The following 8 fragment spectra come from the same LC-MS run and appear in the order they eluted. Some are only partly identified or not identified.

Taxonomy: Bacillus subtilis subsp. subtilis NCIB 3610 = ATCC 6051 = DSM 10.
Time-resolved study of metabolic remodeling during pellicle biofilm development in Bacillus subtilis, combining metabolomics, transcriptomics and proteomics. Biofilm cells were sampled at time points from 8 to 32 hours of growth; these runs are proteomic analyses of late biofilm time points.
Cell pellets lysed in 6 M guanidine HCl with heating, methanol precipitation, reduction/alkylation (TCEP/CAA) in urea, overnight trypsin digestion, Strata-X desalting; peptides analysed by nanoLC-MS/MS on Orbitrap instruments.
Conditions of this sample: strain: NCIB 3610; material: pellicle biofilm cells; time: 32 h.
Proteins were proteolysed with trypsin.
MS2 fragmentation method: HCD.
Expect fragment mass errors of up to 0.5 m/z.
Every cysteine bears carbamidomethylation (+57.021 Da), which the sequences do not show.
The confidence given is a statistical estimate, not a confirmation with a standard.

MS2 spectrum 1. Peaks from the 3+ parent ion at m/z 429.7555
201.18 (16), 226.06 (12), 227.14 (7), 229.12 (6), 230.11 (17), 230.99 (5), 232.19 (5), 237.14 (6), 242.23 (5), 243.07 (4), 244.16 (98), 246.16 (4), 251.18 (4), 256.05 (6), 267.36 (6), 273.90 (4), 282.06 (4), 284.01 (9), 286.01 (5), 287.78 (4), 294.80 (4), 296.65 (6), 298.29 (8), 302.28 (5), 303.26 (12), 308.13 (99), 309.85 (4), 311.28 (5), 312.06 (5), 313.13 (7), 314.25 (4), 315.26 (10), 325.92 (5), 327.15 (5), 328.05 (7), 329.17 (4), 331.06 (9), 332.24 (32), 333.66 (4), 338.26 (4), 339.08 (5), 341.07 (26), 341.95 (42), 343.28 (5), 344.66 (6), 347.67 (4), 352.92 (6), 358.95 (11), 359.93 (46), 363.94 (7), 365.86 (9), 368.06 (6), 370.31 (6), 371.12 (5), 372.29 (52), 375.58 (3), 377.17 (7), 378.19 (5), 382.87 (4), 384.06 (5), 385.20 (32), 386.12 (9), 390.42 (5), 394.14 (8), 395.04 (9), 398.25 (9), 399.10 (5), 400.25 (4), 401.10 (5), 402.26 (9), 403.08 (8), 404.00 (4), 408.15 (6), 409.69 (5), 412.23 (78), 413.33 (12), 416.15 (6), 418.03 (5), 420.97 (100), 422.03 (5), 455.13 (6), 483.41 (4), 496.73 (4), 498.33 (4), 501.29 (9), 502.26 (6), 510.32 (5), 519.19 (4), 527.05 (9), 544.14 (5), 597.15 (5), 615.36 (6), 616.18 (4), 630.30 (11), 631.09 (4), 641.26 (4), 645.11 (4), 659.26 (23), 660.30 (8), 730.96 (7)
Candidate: no reliable match

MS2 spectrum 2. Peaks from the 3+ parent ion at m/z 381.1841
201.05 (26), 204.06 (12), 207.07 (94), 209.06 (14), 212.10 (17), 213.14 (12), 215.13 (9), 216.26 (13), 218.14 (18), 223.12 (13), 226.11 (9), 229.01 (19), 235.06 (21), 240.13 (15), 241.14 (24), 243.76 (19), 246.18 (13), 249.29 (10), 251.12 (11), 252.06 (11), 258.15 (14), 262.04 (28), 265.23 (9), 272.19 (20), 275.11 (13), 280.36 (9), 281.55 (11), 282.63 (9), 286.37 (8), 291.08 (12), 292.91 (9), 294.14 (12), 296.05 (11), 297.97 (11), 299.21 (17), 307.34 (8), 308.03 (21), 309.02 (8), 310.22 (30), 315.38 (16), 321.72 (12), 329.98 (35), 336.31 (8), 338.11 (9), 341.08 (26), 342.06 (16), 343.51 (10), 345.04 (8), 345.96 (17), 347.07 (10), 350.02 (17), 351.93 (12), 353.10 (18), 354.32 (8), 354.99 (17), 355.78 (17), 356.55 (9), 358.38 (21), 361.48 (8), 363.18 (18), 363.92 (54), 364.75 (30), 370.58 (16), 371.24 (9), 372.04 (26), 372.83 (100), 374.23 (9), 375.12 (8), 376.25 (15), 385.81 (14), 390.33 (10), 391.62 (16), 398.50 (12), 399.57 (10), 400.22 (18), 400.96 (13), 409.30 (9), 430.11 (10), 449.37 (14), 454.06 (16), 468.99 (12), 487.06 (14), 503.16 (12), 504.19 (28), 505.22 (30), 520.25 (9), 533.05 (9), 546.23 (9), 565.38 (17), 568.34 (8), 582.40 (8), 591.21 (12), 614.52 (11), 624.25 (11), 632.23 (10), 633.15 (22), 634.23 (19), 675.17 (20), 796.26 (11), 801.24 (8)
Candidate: no confident match

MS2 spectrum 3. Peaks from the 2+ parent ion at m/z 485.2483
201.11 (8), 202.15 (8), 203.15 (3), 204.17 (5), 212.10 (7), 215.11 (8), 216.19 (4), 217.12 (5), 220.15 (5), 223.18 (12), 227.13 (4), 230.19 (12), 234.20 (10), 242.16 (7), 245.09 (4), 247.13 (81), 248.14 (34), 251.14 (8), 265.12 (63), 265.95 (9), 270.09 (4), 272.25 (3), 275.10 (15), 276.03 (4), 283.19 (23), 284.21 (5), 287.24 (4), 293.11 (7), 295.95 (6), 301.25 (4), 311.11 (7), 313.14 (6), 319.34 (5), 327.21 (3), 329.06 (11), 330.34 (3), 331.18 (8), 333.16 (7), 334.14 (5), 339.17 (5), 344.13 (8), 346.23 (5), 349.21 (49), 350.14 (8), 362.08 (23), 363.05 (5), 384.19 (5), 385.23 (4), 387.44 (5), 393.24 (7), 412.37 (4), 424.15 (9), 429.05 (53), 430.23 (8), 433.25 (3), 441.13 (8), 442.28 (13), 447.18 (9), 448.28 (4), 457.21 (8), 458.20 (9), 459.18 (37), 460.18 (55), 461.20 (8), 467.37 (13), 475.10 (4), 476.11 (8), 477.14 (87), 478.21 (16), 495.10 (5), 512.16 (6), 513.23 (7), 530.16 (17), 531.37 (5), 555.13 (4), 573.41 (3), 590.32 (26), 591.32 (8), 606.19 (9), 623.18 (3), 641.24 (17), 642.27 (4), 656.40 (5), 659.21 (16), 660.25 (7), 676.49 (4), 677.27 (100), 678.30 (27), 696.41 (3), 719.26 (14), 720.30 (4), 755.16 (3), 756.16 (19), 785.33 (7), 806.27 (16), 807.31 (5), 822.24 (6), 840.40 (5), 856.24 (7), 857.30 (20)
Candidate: EYSIQTTK
Match probability: 0.95
Could also be: none
PTMs: none; Error: +0.6 ppm; Protein: Glutamate synthase [NADPH] small chain (gltB, O34399); Residues: 364-371; Order not fixed by the main ion series: T7-K8
Assigned peaks: 248.14 y_2+; 265.12 a_2+; 275.10 b_2-H2O+; 293.11 b_2+; 331.18 y_3-H2O+; 349.21 y_3+; 350.14 y_3+ isotope; 362.08 b_3-H2O+; 363.05 b_3-H2O+ isotope; 460.18 y_4-NH3+; 461.20 y_4-NH3+ isotope; 475.10 b_4-H2O+; 477.14 y_4+; 478.21 y_4+ isotope; 590.32 y_5+; 591.32 y_5+ isotope; 677.27 y_6+; 678.30 y_6+ isotope; 806.27 b_7-NH3+; 807.31 b_7-NH3+ isotope; 840.40 y_7+

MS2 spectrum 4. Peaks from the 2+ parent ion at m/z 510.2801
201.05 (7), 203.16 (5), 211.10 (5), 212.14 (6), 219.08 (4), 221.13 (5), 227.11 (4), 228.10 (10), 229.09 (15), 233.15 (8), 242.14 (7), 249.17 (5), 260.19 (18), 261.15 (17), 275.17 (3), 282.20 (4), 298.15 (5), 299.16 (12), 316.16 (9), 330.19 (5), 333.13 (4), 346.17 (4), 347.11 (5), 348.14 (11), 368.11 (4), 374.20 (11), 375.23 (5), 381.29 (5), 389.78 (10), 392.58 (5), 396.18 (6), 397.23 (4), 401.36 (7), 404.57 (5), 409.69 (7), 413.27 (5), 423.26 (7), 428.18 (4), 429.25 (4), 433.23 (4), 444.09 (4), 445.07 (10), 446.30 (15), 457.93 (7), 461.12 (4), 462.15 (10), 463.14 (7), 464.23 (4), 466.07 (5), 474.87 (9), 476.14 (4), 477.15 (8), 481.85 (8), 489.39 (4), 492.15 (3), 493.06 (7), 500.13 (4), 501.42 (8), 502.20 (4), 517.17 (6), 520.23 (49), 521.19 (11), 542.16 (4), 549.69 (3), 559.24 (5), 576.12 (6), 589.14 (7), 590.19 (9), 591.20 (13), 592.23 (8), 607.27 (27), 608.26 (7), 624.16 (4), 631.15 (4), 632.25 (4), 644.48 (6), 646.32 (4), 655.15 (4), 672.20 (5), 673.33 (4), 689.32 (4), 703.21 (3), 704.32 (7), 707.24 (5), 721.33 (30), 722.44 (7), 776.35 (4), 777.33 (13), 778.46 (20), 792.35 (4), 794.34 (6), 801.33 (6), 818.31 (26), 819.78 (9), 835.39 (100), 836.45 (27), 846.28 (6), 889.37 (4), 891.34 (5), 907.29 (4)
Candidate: ALNNSPYIK
Match probability: 0.99
Could also be: none
PTMs: none; Error: +0.9 ppm; Protein: Probable HTH-type transcriptional repressor ExuR (exuR, Q9JMQ1); Residues: 21-29; Order not fixed by the main ion series: I8-K9
Assigned peaks: 242.14 y_2-H2O+; 260.19 y_2+; 282.20 b_3-NH3+; 299.16 b_3+; 396.18 b_4-NH3+; 413.27 b_4+; 423.26 y_3+; 474.87 y_8++; 500.13 b_5+; 501.42 parent-H2O++; 520.23 y_4+; 521.19 y_4+ isotope; 607.27 y_5+; 608.26 y_5+ isotope; 704.32 y_6-NH3+; 721.33 y_6+; 722.44 y_6+ isotope; 835.39 y_7+; 836.45 y_7+ isotope

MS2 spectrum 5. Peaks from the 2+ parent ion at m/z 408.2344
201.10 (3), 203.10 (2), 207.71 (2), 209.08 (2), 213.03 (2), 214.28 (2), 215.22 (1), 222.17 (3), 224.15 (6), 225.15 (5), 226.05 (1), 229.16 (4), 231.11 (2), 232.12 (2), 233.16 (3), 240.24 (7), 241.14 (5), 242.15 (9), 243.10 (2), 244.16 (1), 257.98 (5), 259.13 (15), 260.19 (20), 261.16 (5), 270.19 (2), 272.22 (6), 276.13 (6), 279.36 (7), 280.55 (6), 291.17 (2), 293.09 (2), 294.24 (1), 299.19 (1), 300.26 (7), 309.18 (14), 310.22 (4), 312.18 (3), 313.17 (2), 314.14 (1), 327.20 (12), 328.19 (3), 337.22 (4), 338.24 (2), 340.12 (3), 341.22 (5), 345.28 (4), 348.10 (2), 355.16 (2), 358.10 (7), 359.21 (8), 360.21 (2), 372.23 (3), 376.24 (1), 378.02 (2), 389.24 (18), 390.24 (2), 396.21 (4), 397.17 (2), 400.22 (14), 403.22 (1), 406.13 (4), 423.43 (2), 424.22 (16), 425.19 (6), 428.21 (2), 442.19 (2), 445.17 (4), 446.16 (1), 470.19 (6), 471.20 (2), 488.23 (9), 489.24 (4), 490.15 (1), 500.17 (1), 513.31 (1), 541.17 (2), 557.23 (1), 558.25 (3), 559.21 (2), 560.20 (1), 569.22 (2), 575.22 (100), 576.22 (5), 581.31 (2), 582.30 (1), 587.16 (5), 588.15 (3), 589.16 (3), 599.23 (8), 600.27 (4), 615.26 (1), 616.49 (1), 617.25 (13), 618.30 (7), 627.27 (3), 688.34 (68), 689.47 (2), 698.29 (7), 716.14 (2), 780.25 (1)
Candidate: not identified

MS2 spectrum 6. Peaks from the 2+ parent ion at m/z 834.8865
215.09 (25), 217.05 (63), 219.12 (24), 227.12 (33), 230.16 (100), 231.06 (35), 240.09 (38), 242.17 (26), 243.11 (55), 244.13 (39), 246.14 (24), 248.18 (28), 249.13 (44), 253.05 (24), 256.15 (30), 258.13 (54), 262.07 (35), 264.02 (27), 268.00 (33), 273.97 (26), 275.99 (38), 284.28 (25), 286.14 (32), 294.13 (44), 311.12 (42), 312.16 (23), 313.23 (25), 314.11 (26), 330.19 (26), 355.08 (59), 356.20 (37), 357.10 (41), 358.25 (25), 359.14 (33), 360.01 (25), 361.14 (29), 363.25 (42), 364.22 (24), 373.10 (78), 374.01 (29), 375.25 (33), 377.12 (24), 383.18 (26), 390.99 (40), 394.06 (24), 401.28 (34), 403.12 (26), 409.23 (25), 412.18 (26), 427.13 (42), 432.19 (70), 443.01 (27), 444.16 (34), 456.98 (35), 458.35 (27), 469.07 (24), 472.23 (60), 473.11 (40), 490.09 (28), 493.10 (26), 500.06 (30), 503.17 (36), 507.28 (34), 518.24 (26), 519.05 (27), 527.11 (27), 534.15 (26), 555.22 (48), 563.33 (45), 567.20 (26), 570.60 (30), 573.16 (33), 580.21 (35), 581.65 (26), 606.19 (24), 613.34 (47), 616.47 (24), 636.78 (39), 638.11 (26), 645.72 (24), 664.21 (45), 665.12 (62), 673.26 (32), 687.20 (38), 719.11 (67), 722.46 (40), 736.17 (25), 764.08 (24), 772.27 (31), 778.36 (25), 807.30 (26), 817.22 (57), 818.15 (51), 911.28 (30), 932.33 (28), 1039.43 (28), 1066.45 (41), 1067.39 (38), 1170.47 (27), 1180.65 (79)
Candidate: DTSSVLCELTAEDTK
Match probability: 0.95
Could also be: none
PTMs: only the fixed ones; Error: +1.5 ppm; Protein: Surfactin synthase subunit 2 (srfAB, Q04747); Residues: 3336-3350; Order not fixed by the main ion series: D1-T2, C7-L9, A11-E12, T14-K15
Assigned peaks: 217.05 b_2+; 248.18 y_2+; 275.99 a_3+; 286.14 b_3-H2O+; 363.25 y_3+; 373.10 b_4-H2O+; 374.01 b_4-H2O+ isotope; 390.99 b_4+; 472.23 b_5-H2O+; 490.09 b_5+; 563.33 y_5+; 664.21 y_6+; 1066.45 y_9+

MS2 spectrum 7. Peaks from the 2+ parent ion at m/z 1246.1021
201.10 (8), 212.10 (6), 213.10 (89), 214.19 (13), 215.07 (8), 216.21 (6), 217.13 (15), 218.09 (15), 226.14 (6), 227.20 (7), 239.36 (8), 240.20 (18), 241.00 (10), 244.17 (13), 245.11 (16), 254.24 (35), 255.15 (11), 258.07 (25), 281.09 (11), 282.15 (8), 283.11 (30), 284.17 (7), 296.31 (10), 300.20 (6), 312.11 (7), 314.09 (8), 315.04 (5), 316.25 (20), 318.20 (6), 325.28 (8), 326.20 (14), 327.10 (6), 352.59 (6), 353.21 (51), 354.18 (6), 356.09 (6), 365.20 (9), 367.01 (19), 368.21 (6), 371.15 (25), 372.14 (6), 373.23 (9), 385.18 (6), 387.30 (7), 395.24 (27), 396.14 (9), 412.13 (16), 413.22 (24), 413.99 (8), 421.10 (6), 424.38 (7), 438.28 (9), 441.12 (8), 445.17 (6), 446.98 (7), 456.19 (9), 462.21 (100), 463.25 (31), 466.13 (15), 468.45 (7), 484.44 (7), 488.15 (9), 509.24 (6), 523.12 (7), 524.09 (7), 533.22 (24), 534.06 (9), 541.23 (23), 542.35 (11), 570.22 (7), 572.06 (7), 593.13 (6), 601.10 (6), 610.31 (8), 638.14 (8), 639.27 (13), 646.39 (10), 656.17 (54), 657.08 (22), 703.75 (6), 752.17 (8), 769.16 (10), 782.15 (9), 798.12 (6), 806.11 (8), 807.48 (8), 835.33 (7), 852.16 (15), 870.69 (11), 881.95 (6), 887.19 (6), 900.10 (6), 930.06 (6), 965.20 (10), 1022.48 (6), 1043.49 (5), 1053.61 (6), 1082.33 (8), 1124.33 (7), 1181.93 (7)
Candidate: unassigned

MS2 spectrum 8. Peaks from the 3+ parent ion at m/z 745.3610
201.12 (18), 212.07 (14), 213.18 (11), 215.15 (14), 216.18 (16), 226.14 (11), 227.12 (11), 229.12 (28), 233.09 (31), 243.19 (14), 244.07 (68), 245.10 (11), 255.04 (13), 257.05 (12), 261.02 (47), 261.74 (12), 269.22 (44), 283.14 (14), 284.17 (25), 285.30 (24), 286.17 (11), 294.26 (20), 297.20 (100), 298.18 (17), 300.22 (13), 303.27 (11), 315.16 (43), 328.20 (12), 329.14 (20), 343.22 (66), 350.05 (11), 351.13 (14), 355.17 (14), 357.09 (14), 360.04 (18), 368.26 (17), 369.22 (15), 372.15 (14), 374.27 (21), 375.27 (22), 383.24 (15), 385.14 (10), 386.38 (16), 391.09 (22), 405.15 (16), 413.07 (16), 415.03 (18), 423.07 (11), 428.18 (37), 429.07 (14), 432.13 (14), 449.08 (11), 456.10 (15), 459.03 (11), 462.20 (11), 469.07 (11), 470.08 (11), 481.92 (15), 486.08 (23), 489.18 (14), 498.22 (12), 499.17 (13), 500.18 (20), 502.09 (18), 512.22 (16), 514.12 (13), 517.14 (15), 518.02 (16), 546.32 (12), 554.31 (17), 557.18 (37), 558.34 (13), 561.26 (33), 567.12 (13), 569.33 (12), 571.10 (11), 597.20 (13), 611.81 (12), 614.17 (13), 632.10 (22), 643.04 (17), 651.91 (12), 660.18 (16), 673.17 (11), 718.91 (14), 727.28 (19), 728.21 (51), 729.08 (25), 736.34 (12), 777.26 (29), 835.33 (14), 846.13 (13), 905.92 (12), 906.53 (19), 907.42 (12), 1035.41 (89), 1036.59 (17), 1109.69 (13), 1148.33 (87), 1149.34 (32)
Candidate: unknown